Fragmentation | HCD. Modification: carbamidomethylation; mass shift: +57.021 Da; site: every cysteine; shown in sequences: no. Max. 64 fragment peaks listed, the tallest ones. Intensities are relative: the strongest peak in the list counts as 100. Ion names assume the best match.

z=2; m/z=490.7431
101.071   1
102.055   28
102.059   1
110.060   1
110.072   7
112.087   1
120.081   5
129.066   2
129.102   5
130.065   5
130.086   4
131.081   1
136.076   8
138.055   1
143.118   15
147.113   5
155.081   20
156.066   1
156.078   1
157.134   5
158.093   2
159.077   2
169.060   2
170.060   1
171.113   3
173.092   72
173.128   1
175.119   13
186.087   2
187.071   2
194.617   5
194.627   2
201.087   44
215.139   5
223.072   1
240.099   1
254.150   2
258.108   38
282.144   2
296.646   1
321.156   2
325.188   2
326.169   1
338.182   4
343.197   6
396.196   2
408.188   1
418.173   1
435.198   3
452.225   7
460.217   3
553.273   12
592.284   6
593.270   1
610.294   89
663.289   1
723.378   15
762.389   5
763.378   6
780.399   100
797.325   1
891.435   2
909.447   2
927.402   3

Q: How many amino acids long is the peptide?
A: 9 amino acid residues.

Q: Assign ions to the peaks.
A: 102.055 Imm-E | 112.087 Imm-R-NH3 | 131.081 int GT-CO | 136.076 Imm-Y | 143.118 int GL-CO | 158.093 y1-NH3+ | 159.077 int GT | 169.060 int EG-H2O | 171.113 int GL | 173.092 a2+ | 175.119 y1+ | 187.071 int EG | 201.087 b2+ | 240.099 b3-H2O+ | 258.108 b3+ | 296.646 y5-H2O++ | 321.156 y2-NH3+ | 338.182 y2+ | 435.198 y3-NH3+ | 452.225 y3+ | 553.273 y4+ | 592.284 y5-H2O+ | 593.270 y5-NH3+ | 610.294 y5+ | 723.378 y6+ | 762.389 y7-H2O+ | 763.378 y7-NH3+ | 780.399 y7+ | 891.435 y8-H2O+ | 909.447 y8+

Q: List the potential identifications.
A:
1. AEGLGTNYR (near certain, 99%)

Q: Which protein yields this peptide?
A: Prothrombin (F2, P00734), residues 109 to 117.

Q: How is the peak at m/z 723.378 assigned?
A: The signal at m/z 723.378 is annotated y6+: the last 6 residues (LGTNYR), charge 1+.